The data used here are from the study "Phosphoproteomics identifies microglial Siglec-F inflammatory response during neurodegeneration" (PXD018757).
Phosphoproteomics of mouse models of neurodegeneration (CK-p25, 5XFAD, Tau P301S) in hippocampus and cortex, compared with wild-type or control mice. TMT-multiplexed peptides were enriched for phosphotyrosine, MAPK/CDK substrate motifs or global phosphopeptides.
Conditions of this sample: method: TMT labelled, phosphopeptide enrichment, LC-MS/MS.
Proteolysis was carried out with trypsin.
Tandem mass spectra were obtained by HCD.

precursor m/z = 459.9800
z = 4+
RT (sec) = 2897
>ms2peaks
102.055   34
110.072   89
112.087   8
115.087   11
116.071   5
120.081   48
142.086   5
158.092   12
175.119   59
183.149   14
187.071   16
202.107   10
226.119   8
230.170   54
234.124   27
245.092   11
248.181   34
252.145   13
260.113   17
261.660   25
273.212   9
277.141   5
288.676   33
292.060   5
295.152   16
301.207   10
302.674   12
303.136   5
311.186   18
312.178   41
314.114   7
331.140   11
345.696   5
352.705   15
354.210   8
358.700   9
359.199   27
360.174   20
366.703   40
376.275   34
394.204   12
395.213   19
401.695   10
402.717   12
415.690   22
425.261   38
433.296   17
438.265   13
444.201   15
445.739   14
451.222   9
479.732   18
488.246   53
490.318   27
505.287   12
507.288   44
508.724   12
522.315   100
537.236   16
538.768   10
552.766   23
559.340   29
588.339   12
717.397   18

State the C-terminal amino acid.
Arginine, symbol R.

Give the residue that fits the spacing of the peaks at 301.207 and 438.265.
The peaks are 137.058 apart, matching histidine (H) with residue mass 137.059.

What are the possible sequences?
(tmt)-AHS(ph)PQGEGEIPLHR - high, 99%

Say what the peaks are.
175.119 (y1+), 312.178 (y2+), 425.261 (y3+), 522.315 (y4+), 261.660 (y4++), 301.207 (b1+), 438.265 (b2+), 303.136 (b3++), 415.690 (b5++), 444.201 (b6++), 508.724 (b7++), 537.236 (b8++), 158.092 (y1-NH3+), 295.152 (y2-NH3+), 505.287 (y4-NH3+), 402.717 (y7-NH3++), 507.288 (b3-H3PO4+), 302.674 (b4-H3PO4++), 366.703 (b5-H3PO4++), 395.213 (b6-H3PO4++), 488.246 (b8-H3PO4++), 552.766 (b9-H3PO4++), 273.212 (a1+), 187.071 (int GE), 226.119 (int PQ), 102.055 (immonium E), 110.072 (immonium H), 112.087 (immonium R-NH3), 230.170 (whole tag)

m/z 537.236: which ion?
The ion at m/z 537.236 is b8++, corresponding to the first 8 residues (AHSPQGEG), charge 2+.

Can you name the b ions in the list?
b1, b2, b3, b5, b6, b7 and b8.

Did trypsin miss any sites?
No.